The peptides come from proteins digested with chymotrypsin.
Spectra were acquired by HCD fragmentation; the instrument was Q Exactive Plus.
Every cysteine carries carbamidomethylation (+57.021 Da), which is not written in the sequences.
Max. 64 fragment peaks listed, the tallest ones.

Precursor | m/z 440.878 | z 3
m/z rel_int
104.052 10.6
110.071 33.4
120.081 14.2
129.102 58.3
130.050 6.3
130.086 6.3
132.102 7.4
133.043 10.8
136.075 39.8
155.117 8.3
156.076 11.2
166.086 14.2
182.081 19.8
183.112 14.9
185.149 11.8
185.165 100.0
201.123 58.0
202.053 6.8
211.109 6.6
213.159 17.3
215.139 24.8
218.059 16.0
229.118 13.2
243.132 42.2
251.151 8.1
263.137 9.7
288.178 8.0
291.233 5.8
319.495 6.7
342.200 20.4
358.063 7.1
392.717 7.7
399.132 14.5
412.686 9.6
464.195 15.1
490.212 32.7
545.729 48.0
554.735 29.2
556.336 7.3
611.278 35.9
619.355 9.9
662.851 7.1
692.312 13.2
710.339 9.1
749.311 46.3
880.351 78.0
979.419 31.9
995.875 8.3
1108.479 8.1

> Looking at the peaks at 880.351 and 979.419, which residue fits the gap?
The distance between the peaks is 99.068, which fits the residue mass of valine (V), 99.068.

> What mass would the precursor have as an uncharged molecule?
(m/z − 1.00728) × 3 = 1319.612 Da.

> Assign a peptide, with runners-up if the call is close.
{"VLEVMGRHCGY": 0.99}

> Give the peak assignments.
a2 (185.165), y7 (880.351), EV-CO internal (201.123), y9-H2O++ (545.729), y6 (749.311), LE internal (243.132), immonium Y (136.075), y10++ (611.278), immonium H (110.071), y8++ (490.212), y8 (979.419), y9++ (554.735), LE-CO internal (215.139), b3 (342.200), y1 (182.081), b2 (213.159), CG internal (218.059), y3 (399.132), EV internal (229.118), immonium C(cam) (133.043), immonium M (104.052), EV-H2O internal (211.109)